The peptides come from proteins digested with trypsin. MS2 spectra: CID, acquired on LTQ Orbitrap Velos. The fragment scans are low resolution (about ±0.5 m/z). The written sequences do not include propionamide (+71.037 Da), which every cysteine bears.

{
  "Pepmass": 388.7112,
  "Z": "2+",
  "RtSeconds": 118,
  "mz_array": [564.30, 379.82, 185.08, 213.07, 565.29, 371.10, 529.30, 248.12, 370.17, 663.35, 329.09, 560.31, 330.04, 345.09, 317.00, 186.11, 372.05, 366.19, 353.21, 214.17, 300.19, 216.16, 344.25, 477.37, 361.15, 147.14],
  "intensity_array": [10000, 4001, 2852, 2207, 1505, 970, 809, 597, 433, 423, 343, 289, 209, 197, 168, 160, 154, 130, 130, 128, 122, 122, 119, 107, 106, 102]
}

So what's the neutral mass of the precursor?
Take the m/z, subtract 1.00728, multiply what remains by 2, and you get 775.408 Da.

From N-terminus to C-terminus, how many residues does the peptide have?
7 residues.

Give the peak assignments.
{"y1+ +K": 147.14, "y2+ +T": 248.12, "y5+ +SND": 564.30, "y6+ +V": 663.35, "b2+ +LV": 213.07, "b5+ +SND": 529.30, "a2+": 185.08, "precursor-H2O++": 379.82, "y5+ isotope": 565.29}

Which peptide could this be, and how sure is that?
LVSNDTK
Reliability: almost certain, 99%
Other contenders: nothing close

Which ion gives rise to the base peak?
Identity of m/z 564.30: y5+ - the last 5 residues (SNDTK), charge 1+.

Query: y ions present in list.
y1, y2, y5 and y6.